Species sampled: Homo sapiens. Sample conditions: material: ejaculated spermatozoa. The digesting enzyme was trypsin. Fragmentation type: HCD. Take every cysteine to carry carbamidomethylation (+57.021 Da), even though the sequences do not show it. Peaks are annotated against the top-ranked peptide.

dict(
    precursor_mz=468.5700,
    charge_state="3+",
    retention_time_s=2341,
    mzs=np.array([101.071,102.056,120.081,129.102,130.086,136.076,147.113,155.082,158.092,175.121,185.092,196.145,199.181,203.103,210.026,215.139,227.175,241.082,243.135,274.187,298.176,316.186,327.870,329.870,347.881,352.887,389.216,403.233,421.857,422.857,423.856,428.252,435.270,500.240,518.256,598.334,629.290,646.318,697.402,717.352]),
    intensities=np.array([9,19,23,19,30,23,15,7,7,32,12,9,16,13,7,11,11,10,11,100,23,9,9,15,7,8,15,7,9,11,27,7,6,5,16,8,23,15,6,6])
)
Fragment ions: 175.12: y1 +R | 274.19: y2 +V | 389.22: y3 +D | 518.26: y4 +E | 646.32: y5 +Q | 717.35: y6 +A | 203.10: b2 +TT | 316.19: b3 +L | 158.09: y1-NH3 | 500.24: y4-H2O | 629.29: y5-NH3 | 185.09: b2-H2O | 298.18: b3-H2O | 199.18: internal LL-CO | 215.14: internal TL | 227.18: internal LL | 243.14: internal LE | 101.07: immonium Q | 102.06: immonium E
Top hit: TTLLEEAQEDVR
P(correct): 99%
Mass error: -4.1 ppm; Protein match: Cilia- and flagella-associated protein 57 (CFAP57, Q96MR6); Protein positions: 839-850; Observed mass: 1402.688 Da; Order not shown by the fragments: L4-E6